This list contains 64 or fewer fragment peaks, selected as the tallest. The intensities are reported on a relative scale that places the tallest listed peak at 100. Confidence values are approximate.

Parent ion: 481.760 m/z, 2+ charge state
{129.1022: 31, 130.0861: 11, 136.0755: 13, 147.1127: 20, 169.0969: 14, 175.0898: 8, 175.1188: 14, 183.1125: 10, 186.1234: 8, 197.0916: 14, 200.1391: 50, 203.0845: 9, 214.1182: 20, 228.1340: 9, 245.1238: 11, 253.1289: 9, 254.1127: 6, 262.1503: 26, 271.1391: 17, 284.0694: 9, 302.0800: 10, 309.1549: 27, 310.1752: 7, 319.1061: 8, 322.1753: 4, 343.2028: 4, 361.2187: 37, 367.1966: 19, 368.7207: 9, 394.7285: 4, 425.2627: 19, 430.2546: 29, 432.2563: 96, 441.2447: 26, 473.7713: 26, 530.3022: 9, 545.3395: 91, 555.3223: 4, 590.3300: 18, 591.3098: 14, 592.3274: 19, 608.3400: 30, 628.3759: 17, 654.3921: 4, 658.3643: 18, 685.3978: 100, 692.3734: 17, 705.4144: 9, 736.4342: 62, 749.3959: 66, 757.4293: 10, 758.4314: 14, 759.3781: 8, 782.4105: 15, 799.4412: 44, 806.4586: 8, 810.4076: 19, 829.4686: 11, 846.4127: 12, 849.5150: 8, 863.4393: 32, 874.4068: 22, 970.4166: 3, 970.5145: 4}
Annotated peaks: 175.1188 -> y1 | 186.1234 -> a2 | 197.0916 -> b2-NH3 | 214.1182 -> b2 | 245.1238 -> y2-NH3 | 253.1289 -> b3-H2O | 254.1127 -> b3-NH3 | 262.1503 -> y2 | 271.1391 -> b3 | 319.1061 -> internal-NGM[+15.9949] | 361.2187 -> y3 | 432.2563 -> y4 | 545.3395 -> y5 | 628.3759 -> y6-CH4SO | 685.3978 -> y7-CH4SO | 692.3734 -> y6 | 749.3959 -> y7 | 799.4412 -> y8-CH4SO | 846.4127 -> y8-NH3 | 863.4393 -> y8
Ranked matches:
1. VNGM[+15.9949]LAVSR - 0.99
Modified residues: oxidation on M4
Theoretical neutral mass: 961.5015 Da
Intensity explained: 49%
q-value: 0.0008
Source protein: Protein phosphatase 2C (SS50377_16590, V6LG99)
Residues: 250-258
Taxon: Spironucleus salmonicida
Residues whose order the peaks leave open: none
Likely interfering peptide: NLKQIGYK (2+, m/z 482.28): 147.1127 -> y1 | 228.1340 -> b2 | 310.1752 -> y2 | 367.1966 -> y3 | 608.3400 -> y5 | 654.3921 -> b6 | 736.4342 -> y6 | 849.5150 -> y7

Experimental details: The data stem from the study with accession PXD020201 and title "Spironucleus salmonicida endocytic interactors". The sample originates from Spironucleus salmonicida. The study looks at the endocytic system of Giardia lamblia and related metamonads, including clathrin heavy chain (CHC) and light chain across lineages. For Spironucleus salmonicida, HA-tagged CHC interactors were identified by native (non-cross-linked) co-immunoprecipitation, with co-IPs from non-transgenic wild-type parasites as controls. Sample details: extract: native anti-HA co-immunoprecipitation eluate. Enzyme: trypsin. Instrument: Orbitrap Fusion Lumos.